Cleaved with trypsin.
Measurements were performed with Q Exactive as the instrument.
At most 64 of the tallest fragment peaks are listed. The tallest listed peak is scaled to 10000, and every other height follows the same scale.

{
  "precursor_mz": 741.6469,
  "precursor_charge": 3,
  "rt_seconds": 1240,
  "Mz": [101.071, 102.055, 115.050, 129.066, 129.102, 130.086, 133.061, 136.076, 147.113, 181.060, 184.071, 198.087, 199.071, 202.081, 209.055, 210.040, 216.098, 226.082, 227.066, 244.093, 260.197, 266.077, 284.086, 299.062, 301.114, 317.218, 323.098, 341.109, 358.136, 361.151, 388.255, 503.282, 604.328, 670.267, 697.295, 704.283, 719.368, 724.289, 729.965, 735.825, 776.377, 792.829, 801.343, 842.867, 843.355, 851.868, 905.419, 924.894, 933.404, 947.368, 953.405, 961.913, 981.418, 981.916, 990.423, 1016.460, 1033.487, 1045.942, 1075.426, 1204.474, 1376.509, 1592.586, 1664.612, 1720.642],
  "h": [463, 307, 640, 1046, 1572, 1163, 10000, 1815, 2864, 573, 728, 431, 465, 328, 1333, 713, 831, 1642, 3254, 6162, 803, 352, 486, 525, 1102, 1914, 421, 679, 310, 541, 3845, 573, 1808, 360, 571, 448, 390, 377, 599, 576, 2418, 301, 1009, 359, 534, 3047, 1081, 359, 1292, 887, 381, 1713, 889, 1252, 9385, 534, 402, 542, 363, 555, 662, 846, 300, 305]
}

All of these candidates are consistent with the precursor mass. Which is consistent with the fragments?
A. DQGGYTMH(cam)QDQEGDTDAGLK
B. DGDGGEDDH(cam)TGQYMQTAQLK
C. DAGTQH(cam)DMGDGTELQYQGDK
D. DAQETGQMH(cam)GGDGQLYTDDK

Best fit: A
Counting the matched b and y ions gives 21 for A, 3 for B, 4 for C and 2 for D.

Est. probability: 85%
Identified fragments: 147.113 -> y_1, 260.197 -> y_2, 317.218 -> y_3, 388.255 -> y_4, 503.282 -> y_5, 604.328 -> y_6, 776.377 -> y_8, 905.419 -> y_9, 1033.487 -> y_10, 735.825 -> y_13²⁺, 801.343 -> y_14²⁺, 851.868 -> y_15²⁺, 933.404 -> y_16²⁺, 961.913 -> y_17²⁺, 990.423 -> y_18²⁺, 244.093 -> b_2, 301.114 -> b_3, 358.136 -> b_4, 947.368 -> b_8, 1075.426 -> b_9, 1720.642 -> b_15, 129.102 -> y_1-H2O, 130.086 -> y_1-NH3, 1016.460 -> y_10-NH3, 792.829 -> y_14-NH3²⁺, 842.867 -> y_15-H2O²⁺, 843.355 -> y_15-NH3²⁺, 924.894 -> y_16-NH3²⁺, 953.405 -> y_17-NH3²⁺, 981.418 -> y_18-H2O²⁺, 981.916 -> y_18-NH3²⁺, 1045.942 -> y_19-NH3²⁺, 226.082 -> b_2-H2O, 227.066 -> b_2-NH3, 284.086 -> b_3-NH3, 341.109 -> b_4-NH3, 216.098 -> a_2, 115.050 -> GG internal, 129.066 -> AG internal, 101.071 -> Imm-Q, 102.055 -> Imm-E, 136.076 -> Imm-Y